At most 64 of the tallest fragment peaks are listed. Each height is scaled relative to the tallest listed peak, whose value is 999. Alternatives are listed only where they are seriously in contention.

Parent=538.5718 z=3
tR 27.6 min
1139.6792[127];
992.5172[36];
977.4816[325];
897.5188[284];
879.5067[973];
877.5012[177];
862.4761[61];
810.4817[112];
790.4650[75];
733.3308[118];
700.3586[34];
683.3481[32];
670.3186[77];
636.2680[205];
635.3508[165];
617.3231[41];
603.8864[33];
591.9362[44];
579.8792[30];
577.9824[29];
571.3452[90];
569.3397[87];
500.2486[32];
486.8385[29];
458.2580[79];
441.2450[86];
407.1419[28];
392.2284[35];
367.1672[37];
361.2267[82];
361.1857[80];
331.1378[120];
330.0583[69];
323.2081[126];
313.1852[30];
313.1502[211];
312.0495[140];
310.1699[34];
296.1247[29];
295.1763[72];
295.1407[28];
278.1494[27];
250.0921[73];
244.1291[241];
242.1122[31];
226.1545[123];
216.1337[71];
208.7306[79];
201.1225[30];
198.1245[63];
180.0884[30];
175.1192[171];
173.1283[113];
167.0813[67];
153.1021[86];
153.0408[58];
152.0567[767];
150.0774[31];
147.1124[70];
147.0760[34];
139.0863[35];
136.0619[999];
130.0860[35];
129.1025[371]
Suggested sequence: LSKEQNT[Phospho]PPKS[Phospho]PQ (99%)
Modifications: phosphorylation on T7 and phosphorylation on S11 | Chemical formula: C62H106N18O28P2 | Calculated monoisotopic mass: 1612.6899 Da | Error: +2.3 ppm | Matched intensity: 17% | Bonds covered: 7 of 12 | Protein match: La-related protein 4B (Larp4b, Q6A0A2) | Taxon: Mus musculus | Observed mass: 1612.694 Da | Stretches of unproven order: L1-S2, K3-E4, Q5-N6, P9-S11
Matched peaks: y1 (147.0760), y2 (244.1291), y5 (636.2680), y6 (733.3308), y6^2 (367.1672), b2 (201.1225), b4 (458.2580), b6 (700.3586), y3-H3PO4 (313.1502), y4-H3PO4 (441.2450), y6-H3PO4 (635.3508), a2 (173.1283)

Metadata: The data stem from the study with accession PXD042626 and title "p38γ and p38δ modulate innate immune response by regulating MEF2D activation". In terms of species, the sample is from Mus musculus. Digest: trypsin. Mass spectrometer: Q Exactive HF.